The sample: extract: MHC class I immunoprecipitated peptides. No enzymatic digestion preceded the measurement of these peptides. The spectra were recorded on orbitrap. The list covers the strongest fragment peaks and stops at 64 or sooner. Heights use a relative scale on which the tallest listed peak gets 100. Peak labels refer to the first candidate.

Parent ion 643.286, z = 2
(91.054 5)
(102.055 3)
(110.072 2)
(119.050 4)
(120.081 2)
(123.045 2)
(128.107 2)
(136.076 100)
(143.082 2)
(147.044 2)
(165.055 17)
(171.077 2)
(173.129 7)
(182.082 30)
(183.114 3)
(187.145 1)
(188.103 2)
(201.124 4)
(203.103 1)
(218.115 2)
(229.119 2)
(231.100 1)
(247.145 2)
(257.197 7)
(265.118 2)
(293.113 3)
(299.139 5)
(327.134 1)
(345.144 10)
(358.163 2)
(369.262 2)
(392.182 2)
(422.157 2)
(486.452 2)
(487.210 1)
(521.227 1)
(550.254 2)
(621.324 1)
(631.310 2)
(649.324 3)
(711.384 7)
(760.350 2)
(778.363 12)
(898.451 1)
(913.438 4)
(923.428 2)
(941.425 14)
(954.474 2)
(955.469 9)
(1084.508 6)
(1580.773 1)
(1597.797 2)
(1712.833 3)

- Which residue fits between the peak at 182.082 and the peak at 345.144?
  With a residue mass of 163.063, tyrosine (Y) matches the gap of 163.062.

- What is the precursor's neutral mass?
  Evaluating 2 × (m/z − 1.00728) gives 1284.557 Da.

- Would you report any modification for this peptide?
  None.

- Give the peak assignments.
  182.082 y(1) +Y, 345.144 y(2) +Y, 550.254 b(4), 649.324 b(5) +V, 778.363 b(6) +E, 941.425 b(7) +Y, 327.134 y(2)-H2O, 631.310 b(5)-H2O, 760.350 b(6)-H2O, 923.428 b(7)-H2O, 621.324 a(5), 201.124 EV-CO internal, 229.119 EV internal, 265.118 YE-CO internal, 293.113 YE internal, 358.163 EEV internal, 392.182 VEY internal, 422.157 YEE internal, 521.227 YEEV internal, 102.055 imm. E, 136.076 imm. Y

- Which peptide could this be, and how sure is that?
  KYEEVEYYY (confidence 99%)

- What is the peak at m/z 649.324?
  The peak at m/z 649.324 comes from b(5), that is, the first 5 residues (KYEEV), charge 1+.

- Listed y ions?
  y1 and y2.

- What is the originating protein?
  Kinesin light chain 1 (KLC1, Q07866), residues 354 to 362.